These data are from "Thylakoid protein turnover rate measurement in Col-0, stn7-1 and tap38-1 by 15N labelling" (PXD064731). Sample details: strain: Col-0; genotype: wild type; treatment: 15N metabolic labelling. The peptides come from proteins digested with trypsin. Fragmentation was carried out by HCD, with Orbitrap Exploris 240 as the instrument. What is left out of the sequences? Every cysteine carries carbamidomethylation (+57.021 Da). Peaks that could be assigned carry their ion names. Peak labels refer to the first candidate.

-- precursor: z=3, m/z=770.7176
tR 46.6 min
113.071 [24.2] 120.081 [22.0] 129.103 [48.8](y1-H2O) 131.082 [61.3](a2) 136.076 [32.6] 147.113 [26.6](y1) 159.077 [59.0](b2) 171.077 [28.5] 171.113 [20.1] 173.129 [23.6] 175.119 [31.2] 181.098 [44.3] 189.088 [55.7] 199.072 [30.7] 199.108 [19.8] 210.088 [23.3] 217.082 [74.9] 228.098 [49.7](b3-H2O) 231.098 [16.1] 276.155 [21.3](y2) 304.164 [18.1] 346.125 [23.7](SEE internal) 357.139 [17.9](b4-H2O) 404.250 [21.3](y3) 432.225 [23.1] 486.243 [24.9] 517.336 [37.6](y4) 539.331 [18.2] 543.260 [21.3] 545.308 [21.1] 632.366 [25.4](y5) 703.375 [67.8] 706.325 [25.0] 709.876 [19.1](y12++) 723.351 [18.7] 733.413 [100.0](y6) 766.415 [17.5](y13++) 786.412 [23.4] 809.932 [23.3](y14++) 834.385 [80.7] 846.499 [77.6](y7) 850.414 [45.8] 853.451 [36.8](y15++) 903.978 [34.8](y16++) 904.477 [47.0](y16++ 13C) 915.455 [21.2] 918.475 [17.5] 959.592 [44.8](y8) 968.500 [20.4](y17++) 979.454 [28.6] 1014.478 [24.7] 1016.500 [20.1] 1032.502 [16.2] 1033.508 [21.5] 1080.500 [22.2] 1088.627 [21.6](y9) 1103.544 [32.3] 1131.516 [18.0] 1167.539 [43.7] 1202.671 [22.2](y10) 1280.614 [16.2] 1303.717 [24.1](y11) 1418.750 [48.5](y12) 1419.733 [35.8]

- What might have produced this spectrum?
    ASSEETSSIDTNELITDLKEK (high)
Probably co-isolated: MPSAVGYQPTLSTEM[+15.9949]GTLQER/3 at m/z 771.37, with y1 175.119, y2 304.164, y3 432.225, b5 486.243, b6 543.260, y4 545.308, y6 703.375, b7 706.325, b8 834.385, y7 850.414, y8 979.454, y9 1080.500, y10 1167.539, y11 1280.614